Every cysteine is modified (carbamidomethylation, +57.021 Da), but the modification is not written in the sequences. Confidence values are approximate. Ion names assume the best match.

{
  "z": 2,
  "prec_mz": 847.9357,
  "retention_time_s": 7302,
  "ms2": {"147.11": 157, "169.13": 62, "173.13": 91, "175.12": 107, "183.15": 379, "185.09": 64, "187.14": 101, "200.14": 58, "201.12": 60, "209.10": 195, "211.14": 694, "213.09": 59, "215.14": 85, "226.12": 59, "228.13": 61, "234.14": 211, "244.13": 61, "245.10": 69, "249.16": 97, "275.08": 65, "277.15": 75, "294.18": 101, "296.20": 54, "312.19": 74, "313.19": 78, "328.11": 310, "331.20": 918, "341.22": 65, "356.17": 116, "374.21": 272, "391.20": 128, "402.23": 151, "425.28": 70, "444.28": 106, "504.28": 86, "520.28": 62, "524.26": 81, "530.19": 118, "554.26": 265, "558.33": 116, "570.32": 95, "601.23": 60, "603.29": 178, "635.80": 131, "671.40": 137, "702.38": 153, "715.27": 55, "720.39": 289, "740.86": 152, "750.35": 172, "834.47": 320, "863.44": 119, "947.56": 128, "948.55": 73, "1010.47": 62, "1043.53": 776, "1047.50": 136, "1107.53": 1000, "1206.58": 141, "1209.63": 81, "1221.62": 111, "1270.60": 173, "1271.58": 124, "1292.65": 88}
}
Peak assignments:
175.12	y1
187.14	a2
215.14	b2
294.18	b3-18
312.19	b3
374.21	int. PLY
425.28	b4
554.26	y10(2+)
570.32	b5-18
603.29	y6
635.80	y11(2+)
740.86	y13(2+)
750.35	y7
863.44	y8
1010.47	y9
1043.53	y10-64
1107.53	y10
1270.60	y11
Suggested sequence: LTPLYPM(+15.99)LFGGGQER (high)
Modifications: oxidation on M7; Chemical formula: C77H119N19O22S; Calculated monoisotopic mass: 1693.8498 Da; Precursor mass error: +4.2 ppm; Intensity explained: 37%; Observed mass: 1693.857 Da; Order not shown by the fragments: L1-T2, G10-E14
Probable second peptide in the scan: YDKLTVPDDMAANCIYLNIPSK (3+, m/z 847.75): y1 147.11, y2 234.14, y3 331.20, y4 444.28, b4 520.28, y5 558.33, b6 720.39, y7 834.47, b9 1047.50, y10 1221.62

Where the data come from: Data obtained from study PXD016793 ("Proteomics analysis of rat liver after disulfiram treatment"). In terms of species, the sample is from Rattus norvegicus. Experimental condition: strain: Sprague-Dawley; material: liver; treatment: none (standard diet alone); dose: 0 mg/kg body weight; medium: standard diet; time: 12 weeks. The digesting enzyme was trypsin. Fragmentation was carried out by HCD, with Q Exactive as the instrument.